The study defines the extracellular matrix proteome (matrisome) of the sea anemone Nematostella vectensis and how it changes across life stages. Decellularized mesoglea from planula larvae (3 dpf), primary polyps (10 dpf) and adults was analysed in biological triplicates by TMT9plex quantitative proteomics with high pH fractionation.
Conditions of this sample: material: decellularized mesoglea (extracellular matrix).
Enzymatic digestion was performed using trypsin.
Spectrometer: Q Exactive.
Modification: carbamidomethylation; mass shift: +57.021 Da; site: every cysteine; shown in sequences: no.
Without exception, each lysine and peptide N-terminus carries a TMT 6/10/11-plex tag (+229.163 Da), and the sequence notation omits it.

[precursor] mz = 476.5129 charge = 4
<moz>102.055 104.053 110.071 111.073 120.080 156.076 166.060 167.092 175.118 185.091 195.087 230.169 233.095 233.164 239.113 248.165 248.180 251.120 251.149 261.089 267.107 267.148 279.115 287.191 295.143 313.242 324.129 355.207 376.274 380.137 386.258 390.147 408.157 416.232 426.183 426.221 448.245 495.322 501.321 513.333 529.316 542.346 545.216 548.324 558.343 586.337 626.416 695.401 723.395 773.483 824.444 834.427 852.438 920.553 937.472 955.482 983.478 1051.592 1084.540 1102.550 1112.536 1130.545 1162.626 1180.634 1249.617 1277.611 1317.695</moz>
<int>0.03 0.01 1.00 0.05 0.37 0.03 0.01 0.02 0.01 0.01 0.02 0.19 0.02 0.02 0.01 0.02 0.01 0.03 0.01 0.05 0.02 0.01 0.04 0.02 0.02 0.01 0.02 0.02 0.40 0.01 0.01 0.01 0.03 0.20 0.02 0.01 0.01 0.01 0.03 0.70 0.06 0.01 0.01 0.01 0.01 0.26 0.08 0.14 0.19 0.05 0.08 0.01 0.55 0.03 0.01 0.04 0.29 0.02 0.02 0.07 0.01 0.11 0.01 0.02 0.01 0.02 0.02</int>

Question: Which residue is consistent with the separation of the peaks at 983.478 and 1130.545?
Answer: The two peaks differ by 147.067; this matches phenylalanine (F), residue mass 147.068.

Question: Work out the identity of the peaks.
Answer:
  376.27 y1
  513.33 y2
  626.42 y3
  773.48 y4
  920.55 y5
  1051.59 y6
  1180.63 y7
  1317.70 y8
  287.19 b1
  416.23 b2
  529.32 b3
  586.34 b4
  723.40 b5
  852.44 b6
  983.48 b7
  1130.55 b8
  1277.61 b9
  495.32 y2-H2O
  1162.63 y7-H2O
  834.43 b6-H2O
  1112.54 b8-H2O
  501.32 a3
  558.34 a4
  695.40 a5
  824.44 a6
  955.48 a7
  1102.55 a8
  1249.62 a9
  167.09 internal-GH-CO
  195.09 internal-GH
  233.10 internal-EM-CO
  239.11 internal-HE-CO
  251.12 internal-MF-CO
  251.15 internal-IH
  261.09 internal-EM
  267.11 internal-HE
  267.15 internal-FF-CO
  279.12 internal-MF
  295.14 internal-FF
  324.13 internal-GHE
  390.15 internal-EMF-H2O
  408.16 internal-EMF
  426.18 internal-MFF
  545.22 internal-HEMF
  102.06 imm(E)
  104.05 imm(M)
  110.07 imm(H)
  120.08 imm(F)
  230.17 tag ion
  111.07 imm(H) isotope

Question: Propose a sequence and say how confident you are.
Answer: GEIGHEMFFIHK
Confidence: 99%
Other candidates: none

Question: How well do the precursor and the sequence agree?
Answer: The calculated value is m/z 476.5130, and the resulting error is -0.1 ppm.

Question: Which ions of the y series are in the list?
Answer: y1, y2, y3, y4, y5, y6, y7 and y8.

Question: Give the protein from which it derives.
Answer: Cyclic nucleotide-binding domain-containing protein (NEMVEDRAFT_v1g43851, A7T6Y5), residues 172 to 183.

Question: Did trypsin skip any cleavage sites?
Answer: No missed sites.